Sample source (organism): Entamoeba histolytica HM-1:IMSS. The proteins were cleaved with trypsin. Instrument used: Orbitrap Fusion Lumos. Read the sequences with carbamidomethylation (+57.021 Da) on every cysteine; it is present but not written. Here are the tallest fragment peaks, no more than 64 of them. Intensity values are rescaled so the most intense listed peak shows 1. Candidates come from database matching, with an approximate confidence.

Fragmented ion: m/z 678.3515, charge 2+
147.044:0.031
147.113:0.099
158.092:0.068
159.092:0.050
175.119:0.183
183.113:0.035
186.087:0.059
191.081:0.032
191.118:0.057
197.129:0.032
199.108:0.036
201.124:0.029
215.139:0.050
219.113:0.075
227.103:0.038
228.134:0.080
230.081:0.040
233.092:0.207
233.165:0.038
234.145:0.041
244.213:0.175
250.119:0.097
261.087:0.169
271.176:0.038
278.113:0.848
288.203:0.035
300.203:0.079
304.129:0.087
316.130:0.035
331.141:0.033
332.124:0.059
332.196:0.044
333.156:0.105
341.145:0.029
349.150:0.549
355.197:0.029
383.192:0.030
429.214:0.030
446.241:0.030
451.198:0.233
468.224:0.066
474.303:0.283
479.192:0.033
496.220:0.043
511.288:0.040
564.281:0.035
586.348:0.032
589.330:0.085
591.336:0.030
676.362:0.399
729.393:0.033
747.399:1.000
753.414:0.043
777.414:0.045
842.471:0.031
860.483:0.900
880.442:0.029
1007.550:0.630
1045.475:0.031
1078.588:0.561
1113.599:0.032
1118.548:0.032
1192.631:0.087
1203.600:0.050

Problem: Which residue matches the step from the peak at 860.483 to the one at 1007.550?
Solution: Observed 147.067, residue mass 147.068, matched to phenylalanine (F).

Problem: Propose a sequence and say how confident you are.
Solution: YNAFLASDSVLR - very high, 99%

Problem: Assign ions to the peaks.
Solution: 158.092 is y(1)-NH3 | 175.119 is y(1) | 186.087 is int(NA) | 191.118 is int(AF-CO) | 219.113 is int(AF) | 250.119 is a(2) | 261.087 is b(2)-NH3 | 271.176 is y(2)-NH3 | 278.113 is b(2) | 288.203 is y(2) | 331.141 is b(3)-H2O | 332.124 is b(3)-NH3 | 332.196 is int(AFL) | 333.156 is int(NAF) | 349.150 is b(3) | 446.241 is int(NAFL) | 468.224 is a(4) | 474.303 is y(4) | 479.192 is b(4)-NH3 | 496.220 is b(4) | 589.330 is y(5) | 676.362 is y(6) | 729.393 is y(7)-H2O | 747.399 is y(7) | 842.471 is y(8)-H2O | 860.483 is y(8) | 1007.550 is y(9) | 1078.588 is y(10) | 1192.631 is y(11)